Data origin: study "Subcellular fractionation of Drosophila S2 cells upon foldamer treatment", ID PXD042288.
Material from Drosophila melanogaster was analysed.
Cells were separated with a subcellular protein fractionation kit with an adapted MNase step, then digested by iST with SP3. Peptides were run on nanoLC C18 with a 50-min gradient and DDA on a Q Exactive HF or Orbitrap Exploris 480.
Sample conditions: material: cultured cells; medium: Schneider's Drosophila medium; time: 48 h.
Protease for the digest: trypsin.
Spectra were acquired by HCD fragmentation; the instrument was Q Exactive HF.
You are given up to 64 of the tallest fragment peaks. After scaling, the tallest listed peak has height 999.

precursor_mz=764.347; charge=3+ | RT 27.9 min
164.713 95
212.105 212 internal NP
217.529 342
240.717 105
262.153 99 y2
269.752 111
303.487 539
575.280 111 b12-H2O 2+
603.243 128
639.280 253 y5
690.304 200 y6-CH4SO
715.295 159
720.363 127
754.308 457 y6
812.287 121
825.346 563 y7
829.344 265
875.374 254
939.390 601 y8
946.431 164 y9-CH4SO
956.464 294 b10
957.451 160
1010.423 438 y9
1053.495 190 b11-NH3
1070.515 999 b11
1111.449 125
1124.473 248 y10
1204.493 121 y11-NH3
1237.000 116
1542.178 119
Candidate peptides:
#1 KLPAEGSTGDNPNANADEM[+15.9949]TSR (good, 90%)
Modified residues: oxidation on M19; Monoisotopic mass: 2290.0132 Da; Matched intensity: 64%; Backbone bonds with an ion: 9 of 21; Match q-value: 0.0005